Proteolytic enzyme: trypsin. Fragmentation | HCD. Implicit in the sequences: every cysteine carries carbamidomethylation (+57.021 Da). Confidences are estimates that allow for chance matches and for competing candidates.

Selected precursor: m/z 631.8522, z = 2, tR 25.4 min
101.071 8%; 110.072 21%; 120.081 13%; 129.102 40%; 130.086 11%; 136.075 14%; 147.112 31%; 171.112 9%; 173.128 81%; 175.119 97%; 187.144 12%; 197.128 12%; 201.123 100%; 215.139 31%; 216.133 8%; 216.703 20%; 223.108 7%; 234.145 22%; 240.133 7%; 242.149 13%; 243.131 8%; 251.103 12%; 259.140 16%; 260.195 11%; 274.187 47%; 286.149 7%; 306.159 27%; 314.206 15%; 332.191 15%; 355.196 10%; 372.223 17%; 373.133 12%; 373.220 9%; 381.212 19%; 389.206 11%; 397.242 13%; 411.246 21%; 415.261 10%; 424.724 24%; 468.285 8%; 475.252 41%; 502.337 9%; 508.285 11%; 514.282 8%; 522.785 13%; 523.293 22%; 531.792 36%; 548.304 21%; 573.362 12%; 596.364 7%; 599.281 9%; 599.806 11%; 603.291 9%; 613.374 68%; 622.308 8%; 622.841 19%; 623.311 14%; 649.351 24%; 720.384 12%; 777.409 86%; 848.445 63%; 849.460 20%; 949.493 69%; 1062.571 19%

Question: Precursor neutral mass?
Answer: Mass (neutral) 1261.690 Da, computed as (m/z − 1.00728) × 2.

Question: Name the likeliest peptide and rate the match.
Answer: SLLTAGATHHVR
Posterior probability: 99%

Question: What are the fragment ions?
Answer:
  110.072 immonium H
  173.128 a2
  175.119 y1
  187.144 int(LT-CO)
  197.128 int(LT-H2O)
  201.123 b2
  215.139 int(LT)
  274.187 y2
  314.206 b3
  389.206 y7^2
  397.242 b4-H2O
  411.246 y3
  424.724 y8^2
  468.285 b5-H2O
  475.252 y9^2
  522.785 y10-H2O^2
  531.792 y10^2
  548.304 y4
  622.841 parent-H2O^2
  649.351 y5
  720.384 y6
  777.409 y7
  848.445 y8
  949.493 y9
  1062.571 y10

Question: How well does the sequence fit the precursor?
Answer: Taking 631.8518 as the calculated m/z, the error equals +0.6 ppm.

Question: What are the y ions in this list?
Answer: y1, y2, y3, y4, y5, y6, y7, y8, y9 and y10.